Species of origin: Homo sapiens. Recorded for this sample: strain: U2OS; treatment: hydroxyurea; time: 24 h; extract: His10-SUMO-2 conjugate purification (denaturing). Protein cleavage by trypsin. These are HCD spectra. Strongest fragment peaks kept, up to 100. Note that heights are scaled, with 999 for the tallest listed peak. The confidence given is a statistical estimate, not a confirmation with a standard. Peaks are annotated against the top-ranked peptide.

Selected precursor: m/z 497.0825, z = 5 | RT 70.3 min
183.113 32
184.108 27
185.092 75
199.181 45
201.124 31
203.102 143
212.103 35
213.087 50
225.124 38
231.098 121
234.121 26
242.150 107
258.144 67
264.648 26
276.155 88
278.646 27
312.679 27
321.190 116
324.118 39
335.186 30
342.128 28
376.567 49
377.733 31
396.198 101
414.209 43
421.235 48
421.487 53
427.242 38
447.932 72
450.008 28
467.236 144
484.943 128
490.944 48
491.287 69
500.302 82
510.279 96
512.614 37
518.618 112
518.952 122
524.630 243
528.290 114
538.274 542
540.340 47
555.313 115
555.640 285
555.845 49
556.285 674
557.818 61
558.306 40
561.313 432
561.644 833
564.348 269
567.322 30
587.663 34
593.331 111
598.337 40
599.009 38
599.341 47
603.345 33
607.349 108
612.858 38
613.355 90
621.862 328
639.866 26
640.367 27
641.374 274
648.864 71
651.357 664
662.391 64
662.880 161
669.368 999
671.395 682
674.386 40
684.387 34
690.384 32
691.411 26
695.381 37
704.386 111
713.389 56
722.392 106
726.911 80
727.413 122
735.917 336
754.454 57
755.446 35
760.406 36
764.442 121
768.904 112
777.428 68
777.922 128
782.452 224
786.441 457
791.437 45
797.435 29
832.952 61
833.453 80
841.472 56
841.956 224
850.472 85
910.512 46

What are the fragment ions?
276.155: y2 +EK | 203.102: y3 2+ +E | 674.386: y5 +RL | 564.348: y9 2+ | 376.567: y9 3+ | 621.862: y10 2+ +D | 671.395: y11 2+ +V | 447.932: y11 3+ | 735.917: y12 2+ +E | 490.944: y12 3+ | 786.441: y13 2+ +T | 524.630: y13 3+ | 850.472: y14 2+ +Q | 567.322: y14 3+ | 414.209: b3 +EQR | 556.285: b5 +AA | 278.646: b5 2+ | 669.368: b6 +I | 335.186: b6 2+ | 782.452: b7 +L | 910.512: b8 +Q | 258.144: y2-H2O | 612.858: y10-H2O 2+ | 662.391: y11-H2O 2+ | 662.880: y11-NH3 2+ | 726.911: y12-H2O 2+ | 777.428: y13-H2O 2+ | 777.922: y13-NH3 2+ | 841.472: y14-H2O 2+ | 841.956: y14-NH3 2+ | 396.198: b3-H2O | 467.236: b4-H2O | 234.121: b4-H2O 2+ | 538.274: b5-H2O | 651.357: b6-H2O | 764.442: b7-H2O | 528.290: a5 | 641.374: a6 | 754.454: a7 | 213.087: TE-H2O internal | 231.098: TE internal | 242.150: LQ internal | 427.242: QRAA internal | 727.413: y12-H2O 2+ 13C

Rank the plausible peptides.
EQRAAILQTEVDALRLRLEEK - almost certain, 99%

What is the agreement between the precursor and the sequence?
The calculated m/z comes out at 497.0815, for an error of +2.0 ppm.